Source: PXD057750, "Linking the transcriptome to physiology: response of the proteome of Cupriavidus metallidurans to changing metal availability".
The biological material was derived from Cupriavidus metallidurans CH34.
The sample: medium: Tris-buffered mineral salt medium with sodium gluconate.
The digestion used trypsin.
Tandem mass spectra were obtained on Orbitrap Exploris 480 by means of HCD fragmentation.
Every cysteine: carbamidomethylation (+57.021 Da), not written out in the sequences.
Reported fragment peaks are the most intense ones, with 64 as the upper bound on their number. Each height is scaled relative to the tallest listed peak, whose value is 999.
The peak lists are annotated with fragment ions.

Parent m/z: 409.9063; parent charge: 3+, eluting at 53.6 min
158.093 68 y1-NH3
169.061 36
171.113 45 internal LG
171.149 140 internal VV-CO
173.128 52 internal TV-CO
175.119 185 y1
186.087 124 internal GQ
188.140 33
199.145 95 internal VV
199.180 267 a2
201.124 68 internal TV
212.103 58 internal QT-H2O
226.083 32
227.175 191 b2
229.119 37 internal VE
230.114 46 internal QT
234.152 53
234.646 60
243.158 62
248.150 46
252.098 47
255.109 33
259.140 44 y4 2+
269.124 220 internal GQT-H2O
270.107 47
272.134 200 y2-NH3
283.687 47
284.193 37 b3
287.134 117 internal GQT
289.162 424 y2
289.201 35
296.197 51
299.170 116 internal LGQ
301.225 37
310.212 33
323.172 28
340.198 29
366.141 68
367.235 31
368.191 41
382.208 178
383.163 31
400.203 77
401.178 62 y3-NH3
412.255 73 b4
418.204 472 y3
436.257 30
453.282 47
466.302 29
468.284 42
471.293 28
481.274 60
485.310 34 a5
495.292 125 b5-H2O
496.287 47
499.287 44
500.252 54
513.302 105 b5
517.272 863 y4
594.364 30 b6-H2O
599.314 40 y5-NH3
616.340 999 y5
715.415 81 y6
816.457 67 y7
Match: ILGQTVVVENR (99%)
Mods: none
Error: -1.0 ppm
Share of listed intensity explained: 78%
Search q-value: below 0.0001
Measured neutral mass: 1226.697 Da
Order taken from the database: none